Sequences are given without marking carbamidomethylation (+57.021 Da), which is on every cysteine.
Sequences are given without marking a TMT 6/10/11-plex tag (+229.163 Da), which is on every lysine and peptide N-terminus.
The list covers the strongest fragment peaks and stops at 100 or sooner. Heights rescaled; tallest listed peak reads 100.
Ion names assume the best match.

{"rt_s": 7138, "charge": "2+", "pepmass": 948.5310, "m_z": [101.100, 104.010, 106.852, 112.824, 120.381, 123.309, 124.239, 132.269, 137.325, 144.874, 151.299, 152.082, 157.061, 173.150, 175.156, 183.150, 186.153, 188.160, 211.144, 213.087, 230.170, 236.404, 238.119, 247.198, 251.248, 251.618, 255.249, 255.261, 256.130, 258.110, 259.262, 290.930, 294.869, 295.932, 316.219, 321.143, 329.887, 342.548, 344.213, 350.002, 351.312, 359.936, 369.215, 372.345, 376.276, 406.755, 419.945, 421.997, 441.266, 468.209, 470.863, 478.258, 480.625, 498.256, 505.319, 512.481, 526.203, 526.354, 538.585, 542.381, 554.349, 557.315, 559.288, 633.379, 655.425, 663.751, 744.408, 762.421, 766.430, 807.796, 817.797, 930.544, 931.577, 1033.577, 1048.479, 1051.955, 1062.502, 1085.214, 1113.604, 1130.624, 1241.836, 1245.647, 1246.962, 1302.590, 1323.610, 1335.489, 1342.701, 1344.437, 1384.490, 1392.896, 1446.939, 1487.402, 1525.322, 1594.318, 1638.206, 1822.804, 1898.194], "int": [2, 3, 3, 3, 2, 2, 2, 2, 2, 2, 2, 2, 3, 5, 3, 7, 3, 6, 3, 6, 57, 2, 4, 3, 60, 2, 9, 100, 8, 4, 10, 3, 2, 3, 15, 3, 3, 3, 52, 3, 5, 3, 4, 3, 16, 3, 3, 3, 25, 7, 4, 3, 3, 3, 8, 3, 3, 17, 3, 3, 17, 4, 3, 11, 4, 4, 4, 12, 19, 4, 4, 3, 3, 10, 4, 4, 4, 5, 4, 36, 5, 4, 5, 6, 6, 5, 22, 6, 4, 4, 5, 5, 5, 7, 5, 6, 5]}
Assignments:
mz,ion
376.28,y1
505.32,y2
633.38,y3
762.42,y4
1033.58,y7
1130.62,y8
1245.65,y9
1342.70,y10
344.21,b1
441.27,b2
554.35,b3
766.43,b5
744.41,y4-H2O
1113.60,y8-NH3
316.22,a1
526.35,a3
238.12,internal PSA-H2O
256.13,internal PSA
369.22,internal PSAI
468.21,internal PDPSA
498.26,internal PSAIE
230.17,intact tag
Hits:
  NPLPDPSAIEQEK	firm
Modified residues: only the fixed ones; Formula: C78[13C]8H140N18[15N]2O27; Calculated mass: 1895.0406 Da; Error: +3.6 ppm; Share of listed intensity explained: 45%; Bond coverage: 10 of 12; Precursor neutral mass: 1895.047 Da; Residues the ladder does not order: S7-I9

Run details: Organism: Mytilus galloprovincialis. Protease for the digest: trypsin. The data come from LTQ Orbitrap Elite.